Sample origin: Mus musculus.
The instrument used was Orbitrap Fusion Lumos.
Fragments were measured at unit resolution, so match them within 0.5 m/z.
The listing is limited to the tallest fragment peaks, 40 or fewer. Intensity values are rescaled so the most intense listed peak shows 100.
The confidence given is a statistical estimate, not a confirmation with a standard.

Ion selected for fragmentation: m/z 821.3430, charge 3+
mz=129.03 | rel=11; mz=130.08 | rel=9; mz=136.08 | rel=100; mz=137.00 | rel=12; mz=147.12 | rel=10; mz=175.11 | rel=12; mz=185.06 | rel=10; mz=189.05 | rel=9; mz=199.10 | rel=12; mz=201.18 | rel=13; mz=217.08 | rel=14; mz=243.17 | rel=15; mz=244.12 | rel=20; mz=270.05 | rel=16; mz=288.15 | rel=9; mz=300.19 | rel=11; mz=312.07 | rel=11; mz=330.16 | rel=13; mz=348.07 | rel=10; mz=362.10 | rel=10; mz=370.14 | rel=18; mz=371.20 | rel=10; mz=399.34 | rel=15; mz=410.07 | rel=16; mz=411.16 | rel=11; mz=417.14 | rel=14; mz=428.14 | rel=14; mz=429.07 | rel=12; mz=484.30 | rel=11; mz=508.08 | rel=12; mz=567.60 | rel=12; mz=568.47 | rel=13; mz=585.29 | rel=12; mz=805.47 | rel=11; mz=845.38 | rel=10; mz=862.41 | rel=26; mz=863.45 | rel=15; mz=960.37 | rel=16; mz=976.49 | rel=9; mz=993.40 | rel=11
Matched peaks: 136.08 imm. Y | 147.12 y1 | 189.05 a2 | 199.10 b2-H2O | 217.08 b2 | 244.12 y2 | 270.05 b3-H2O | 288.15 b3 | 370.14 y4-H3PO4 | 411.16 y3 | 417.14 b4 | 484.30 y5-H3PO4 | 805.47 y8-H3PO4 | 845.38 b8-H2O | 862.41 y9-H3PO4 | 960.37 y9 | 993.40 y10-H3PO4
Peptide candidates:
1) ESAEFSVLEYSEMGSSFNGS(+79.97)PK (prob. 0.98)
Calculated monoisotopic mass: 2461.0033 Da; Error: +1.6 ppm; Share of listed intensity explained: 53%; Bond coverage: 7 of 21; Measured neutral mass: 2461.007 Da; Order taken from the database: E1-S2, F5-M13, G14-G19